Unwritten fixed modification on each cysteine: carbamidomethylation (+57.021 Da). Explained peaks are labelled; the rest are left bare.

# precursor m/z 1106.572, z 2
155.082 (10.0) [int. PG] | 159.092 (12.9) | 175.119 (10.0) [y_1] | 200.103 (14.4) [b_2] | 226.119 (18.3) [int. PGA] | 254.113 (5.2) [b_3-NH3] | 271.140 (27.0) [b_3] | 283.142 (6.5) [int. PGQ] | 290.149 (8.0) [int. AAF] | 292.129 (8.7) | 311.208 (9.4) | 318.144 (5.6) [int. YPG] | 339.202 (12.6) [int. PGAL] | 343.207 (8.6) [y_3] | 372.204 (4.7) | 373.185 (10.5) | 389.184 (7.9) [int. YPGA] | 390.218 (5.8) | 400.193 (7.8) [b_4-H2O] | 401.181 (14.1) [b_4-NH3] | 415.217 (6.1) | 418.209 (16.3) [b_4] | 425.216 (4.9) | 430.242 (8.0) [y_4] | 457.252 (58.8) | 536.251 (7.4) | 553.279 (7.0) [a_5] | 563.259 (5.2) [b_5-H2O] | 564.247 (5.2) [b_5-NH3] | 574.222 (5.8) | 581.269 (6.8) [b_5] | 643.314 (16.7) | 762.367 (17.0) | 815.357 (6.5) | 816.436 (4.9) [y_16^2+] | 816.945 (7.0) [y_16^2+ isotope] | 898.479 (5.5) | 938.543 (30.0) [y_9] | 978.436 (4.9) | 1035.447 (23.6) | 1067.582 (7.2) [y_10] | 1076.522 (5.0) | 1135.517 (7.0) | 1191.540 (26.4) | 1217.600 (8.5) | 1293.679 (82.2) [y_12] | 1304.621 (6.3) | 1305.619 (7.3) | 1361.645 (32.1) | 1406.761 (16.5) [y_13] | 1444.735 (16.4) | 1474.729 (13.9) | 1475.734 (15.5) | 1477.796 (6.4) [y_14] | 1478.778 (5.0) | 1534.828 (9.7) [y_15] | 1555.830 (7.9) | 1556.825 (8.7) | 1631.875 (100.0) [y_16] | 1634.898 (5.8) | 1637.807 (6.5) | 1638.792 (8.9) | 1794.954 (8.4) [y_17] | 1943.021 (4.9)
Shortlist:
  QAAFYPGALPEEPGQLLSPAR (firm, 99%)
Matched intensity: 55%
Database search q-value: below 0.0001
Taxon: Ruegeria pomeroyi
Neutral mass: 2211.129 Da

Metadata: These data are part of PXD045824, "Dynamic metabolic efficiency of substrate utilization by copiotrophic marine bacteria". Species listed for the study: Alteromonas macleodii and Ruegeria pomeroyi DSS-3. Conditions of this sample: strain: DSS-3; material: cells; medium: glucose + acetate. The sample was digested using trypsin. Instrument = Orbitrap Fusion.